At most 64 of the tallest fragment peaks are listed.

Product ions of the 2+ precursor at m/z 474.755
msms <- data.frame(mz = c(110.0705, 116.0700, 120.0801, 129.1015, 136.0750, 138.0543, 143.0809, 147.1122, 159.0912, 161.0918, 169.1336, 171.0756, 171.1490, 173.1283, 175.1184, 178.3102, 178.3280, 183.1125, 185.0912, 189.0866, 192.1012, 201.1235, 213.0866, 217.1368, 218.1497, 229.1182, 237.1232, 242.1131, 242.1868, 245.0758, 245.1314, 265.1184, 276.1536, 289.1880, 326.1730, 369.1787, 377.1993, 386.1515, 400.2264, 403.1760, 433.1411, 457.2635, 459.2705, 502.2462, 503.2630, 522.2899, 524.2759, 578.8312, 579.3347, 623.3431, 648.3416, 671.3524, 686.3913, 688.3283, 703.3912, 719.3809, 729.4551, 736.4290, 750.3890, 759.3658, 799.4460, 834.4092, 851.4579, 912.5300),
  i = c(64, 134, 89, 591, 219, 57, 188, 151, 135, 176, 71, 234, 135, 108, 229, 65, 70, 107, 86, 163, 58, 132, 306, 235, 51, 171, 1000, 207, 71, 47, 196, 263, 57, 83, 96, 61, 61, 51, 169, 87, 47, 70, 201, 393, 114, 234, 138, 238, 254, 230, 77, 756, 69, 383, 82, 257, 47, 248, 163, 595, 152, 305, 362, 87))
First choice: PDIVFTEK - 0.99
Monoisotopic mass: 947.4964 Da
Backbone bonds with an ion: 7 of 7
What each peak is: 147.1122 -> y(1), 276.1536 -> y(2), 377.1993 -> y(3), 524.2759 -> y(4), 623.3431 -> y(5), 736.4290 -> y(6), 851.4579 -> y(7), 213.0866 -> b(2), 326.1730 -> b(3), 129.1015 -> y(1)-H2O, 185.0912 -> a(2), 120.0801 -> Imm-F

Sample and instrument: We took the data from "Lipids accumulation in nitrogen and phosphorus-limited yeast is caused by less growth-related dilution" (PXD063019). Organisms in this study: Yarrowia lipolytica and Rhodotorula toruloides. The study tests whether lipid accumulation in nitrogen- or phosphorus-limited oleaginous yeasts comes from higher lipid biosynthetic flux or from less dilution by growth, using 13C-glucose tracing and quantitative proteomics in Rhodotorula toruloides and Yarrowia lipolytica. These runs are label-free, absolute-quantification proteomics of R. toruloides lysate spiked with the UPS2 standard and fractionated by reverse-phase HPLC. Sample conditions: strain: IFO0880; material: cells; method: label-free data-dependent acquisition, Orbitrap Fusion Lumos. Digestion of the proteins employed trypsin. Tandem mass spectra were obtained by HCD.